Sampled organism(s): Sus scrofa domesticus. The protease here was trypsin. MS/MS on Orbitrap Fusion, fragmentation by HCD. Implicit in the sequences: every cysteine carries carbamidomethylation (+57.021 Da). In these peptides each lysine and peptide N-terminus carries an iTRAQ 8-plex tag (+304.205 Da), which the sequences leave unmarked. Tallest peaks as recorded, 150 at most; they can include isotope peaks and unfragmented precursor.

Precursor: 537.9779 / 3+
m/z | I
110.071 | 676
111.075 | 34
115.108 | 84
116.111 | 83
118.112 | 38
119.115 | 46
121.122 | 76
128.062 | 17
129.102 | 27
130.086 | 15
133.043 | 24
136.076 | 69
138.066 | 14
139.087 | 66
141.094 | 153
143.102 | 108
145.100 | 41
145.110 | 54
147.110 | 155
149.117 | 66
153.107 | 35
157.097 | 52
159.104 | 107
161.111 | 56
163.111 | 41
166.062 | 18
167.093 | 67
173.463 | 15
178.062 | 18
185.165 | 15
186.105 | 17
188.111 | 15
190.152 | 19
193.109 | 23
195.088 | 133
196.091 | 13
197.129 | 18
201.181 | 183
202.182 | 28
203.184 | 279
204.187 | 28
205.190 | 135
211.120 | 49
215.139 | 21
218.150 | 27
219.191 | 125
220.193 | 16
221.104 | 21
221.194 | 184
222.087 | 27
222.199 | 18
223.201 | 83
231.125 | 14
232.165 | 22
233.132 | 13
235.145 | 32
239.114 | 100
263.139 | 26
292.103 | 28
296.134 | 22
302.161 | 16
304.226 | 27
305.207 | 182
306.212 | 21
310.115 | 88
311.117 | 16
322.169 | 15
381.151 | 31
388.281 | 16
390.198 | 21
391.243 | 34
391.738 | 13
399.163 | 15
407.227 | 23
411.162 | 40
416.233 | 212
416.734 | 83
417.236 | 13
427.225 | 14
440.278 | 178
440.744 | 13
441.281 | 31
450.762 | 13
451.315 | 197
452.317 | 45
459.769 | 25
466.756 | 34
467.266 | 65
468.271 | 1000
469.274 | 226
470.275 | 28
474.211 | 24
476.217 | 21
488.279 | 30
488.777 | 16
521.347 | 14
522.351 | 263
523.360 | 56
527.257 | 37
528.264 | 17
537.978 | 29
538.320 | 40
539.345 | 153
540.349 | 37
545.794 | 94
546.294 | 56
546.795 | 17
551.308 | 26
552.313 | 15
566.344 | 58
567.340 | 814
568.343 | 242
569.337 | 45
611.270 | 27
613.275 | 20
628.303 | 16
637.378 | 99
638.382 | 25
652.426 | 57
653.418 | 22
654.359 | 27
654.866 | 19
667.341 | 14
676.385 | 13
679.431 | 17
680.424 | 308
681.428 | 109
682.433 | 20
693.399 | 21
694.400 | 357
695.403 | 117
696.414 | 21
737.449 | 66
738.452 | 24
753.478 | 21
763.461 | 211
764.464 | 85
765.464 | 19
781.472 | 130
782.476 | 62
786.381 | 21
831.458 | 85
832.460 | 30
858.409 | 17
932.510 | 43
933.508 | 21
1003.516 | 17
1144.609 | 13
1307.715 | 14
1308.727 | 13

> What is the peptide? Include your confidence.
YVITHGDAK
Chance of being right: 99%

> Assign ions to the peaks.
110.071 immonium H, 111.075 immonium H iso1, 115.108 reporter, 116.111 reporter, 118.112 reporter, 119.115 reporter, 121.122 reporter, 136.076 immonium Y, 167.093 int HG-28, 195.088 int HG, 196.091 int HG iso1, 197.129 int IT-18, 211.120 int TH-28, 215.139 int IT, 221.104 int TH-18, 239.114 int TH, 296.134 int THG, 310.115 int HGD, 311.117 int HGD iso1, 381.151 int HGDA, 407.227 y(5)-18(2+), 411.162 int THGD, 416.233 y(5)(2+), 416.734 y(5)(2+) iso1, 417.236 y(5)(2+) iso2, 440.278 a(1), 441.281 a(1) iso1, 450.762 b(5)-18(2+), 451.315 y(1), 452.317 y(1) iso1, 459.769 b(5)(2+), 466.756 y(6)(2+), 468.271 b(1), 469.274 b(1) iso1, 470.275 b(1) iso2, 488.279 b(6)(2+), 488.777 b(6)(2+) iso1, 522.351 y(2), 537.978 precursor(3+), 545.794 b(7)(2+), 546.294 b(7)(2+) iso1, 546.795 b(7)(2+) iso2, 567.340 b(2), 568.343 b(2) iso1, 637.378 y(3), 638.382 y(3) iso1, 652.426 a(3), 676.385 y(4)-18, 680.424 b(3), 681.428 b(3) iso1, 682.433 b(3) iso2, 694.400 y(4), 695.403 y(4) iso1, 753.478 a(4), 763.461 b(4)-18, 764.464 b(4)-18 iso1, 765.464 b(4)-18 iso2, 781.472 b(4), 782.476 b(4) iso1, 831.458 y(5), 832.460 y(5) iso1, 932.510 y(6), 933.508 y(6) iso1